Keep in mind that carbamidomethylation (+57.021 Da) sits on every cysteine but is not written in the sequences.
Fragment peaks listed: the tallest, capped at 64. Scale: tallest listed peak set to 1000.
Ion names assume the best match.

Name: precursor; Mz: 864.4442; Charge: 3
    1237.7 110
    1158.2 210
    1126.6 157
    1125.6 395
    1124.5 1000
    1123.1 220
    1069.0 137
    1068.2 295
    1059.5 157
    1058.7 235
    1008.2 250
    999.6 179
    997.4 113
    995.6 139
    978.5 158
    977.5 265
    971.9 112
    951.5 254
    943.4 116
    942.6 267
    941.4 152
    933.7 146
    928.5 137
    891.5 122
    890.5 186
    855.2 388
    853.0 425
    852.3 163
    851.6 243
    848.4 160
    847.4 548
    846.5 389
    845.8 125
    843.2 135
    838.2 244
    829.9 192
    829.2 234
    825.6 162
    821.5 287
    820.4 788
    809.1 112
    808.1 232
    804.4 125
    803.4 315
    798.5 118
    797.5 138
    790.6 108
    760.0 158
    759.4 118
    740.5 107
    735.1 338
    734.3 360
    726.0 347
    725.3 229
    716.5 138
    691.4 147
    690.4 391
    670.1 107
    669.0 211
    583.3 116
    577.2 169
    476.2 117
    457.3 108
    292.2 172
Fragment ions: {"b4+": 457.3, "y4+": 476.2, "y5+": 577.2, "y6+": 690.4, "y6+ 13C": 691.4, "b14++": 734.3, "b7+": 797.5, "y7+": 803.4, "y7+ 13C": 804.4, "b15++": 808.1, "b16++": 851.6, "y8+": 890.5, "y8+ 13C": 891.5, "b9+": 941.4, "b18-H2O++": 942.6, "b18++": 951.5, "y9+": 977.5, "y9+ 13C": 978.5, "b19++": 1008.2, "b20++": 1058.7, "y20++": 1068.2, "b21++": 1123.1, "y10+": 1124.5, "y10+ 13C": 1125.6, "y11+": 1237.7}
Peptide matches:
- KQEAPDQSGPQTSIFSSIITESIK | 99%
PTMs: none | Calculated mass: 2590.3126 Da | Precursor error: -0.7 ppm | Protein: Uncharacterized protein (A0A8W8IP63) | Organism: Magallana gigas | Neutral mass: 2590.311 Da | Residues whose order the peaks leave open: K1-A4, P5-Q7, S8-G9, P10-S13, S22-K24

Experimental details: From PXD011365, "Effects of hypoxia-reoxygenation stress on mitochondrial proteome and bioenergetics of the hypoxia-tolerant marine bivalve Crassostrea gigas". Taxon: Magallana gigas. Sample conditions: material: gill mitochondria; extract: phosphoprotein-enriched mitochondrial proteins. Digest: trypsin. The fragment scans are low resolution (about ±0.5 m/z).